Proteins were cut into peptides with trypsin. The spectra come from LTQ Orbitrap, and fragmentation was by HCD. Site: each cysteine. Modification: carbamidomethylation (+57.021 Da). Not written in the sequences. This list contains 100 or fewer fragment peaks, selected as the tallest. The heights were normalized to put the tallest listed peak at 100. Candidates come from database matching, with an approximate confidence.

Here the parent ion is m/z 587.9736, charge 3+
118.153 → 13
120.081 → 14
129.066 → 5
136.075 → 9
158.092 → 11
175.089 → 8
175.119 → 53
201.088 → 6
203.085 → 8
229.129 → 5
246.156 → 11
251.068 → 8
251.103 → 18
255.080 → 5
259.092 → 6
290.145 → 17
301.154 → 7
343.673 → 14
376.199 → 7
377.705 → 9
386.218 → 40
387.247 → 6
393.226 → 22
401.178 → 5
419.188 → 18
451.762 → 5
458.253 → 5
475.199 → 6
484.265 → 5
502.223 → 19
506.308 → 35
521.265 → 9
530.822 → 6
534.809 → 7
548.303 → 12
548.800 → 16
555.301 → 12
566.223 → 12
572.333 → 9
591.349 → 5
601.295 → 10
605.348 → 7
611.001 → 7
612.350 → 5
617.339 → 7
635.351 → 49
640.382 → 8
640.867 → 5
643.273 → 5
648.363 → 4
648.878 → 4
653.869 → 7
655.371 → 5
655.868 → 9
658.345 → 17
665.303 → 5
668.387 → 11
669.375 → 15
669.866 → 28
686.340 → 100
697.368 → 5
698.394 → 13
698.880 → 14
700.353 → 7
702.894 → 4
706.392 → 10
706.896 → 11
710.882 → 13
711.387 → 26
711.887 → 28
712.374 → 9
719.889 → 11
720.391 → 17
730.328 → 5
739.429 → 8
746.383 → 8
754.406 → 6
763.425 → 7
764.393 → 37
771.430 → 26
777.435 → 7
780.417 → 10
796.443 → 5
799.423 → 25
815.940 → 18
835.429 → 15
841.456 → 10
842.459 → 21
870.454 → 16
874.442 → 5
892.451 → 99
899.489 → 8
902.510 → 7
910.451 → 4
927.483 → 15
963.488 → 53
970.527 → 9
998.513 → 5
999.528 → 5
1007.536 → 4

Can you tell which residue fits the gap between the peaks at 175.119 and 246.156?
Measured gap 71.037 versus residue mass 71.037: a match to alanine (A).

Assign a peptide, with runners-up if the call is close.
MAVRNNLAGAEELFAR (0.99)

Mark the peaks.
| m/z | ion |
|---|---|
| 686.340 | b(6)+ |
| 892.451 | y(8)+ |
| 175.119 | y(1)+ |
| 963.488 | y(9)+ |
| 635.351 | y(5)+ |
| 764.393 | y(6)+ |
| 506.308 | y(4)+ |
| 771.430 | a(7)+ |
| 799.423 | b(7)+ |
| 393.226 | y(3)+ |
| 815.940 | y(15)++ |
| 658.345 | a(6)+ |
| 870.454 | b(8)+ |
| 835.429 | y(7)+ |
| 927.483 | b(9)+ |
| 343.673 | b(6)++ |
| 120.081 | imm(F) |
| 158.092 | y(1)-NH3+ |
| 246.156 | y(2)+ |
| 780.417 | y(14)++ |
| 970.527 | a(10)+ |
| 899.489 | a(9)+ |
| 175.089 | a(2)+ |
| 746.383 | y(6)-H2O+ |
| 203.085 | b(2)+ |
| 617.339 | y(5)-H2O+ |
| 376.199 | y(3)-NH3+ |
| 201.088 | AE internal |
| 259.092 | EE internal |
| 229.129 | y(2)-NH3+ |
| 484.265 | VRNN internal |
| 458.253 | b(4)+ |
| 129.066 | AG internal |
| 874.442 | y(8)-H2O+ |
| 998.513 | b(10)+ |
| 910.451 | b(9)-NH3+ |

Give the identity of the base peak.
The peak at m/z 686.340 belongs to b(6)+, i.e. the first 6 residues (MAVRNN), charge 1+.

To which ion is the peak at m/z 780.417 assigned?
The ion at m/z 780.417 is y(14)++, corresponding to the last 14 residues (VRNNLAGAEELFAR), charge 2+.

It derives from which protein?
Clathrin heavy chain 1 (Cltc, Q68FD5), residues 351 to 366; it is shared, with other genes numbering 1.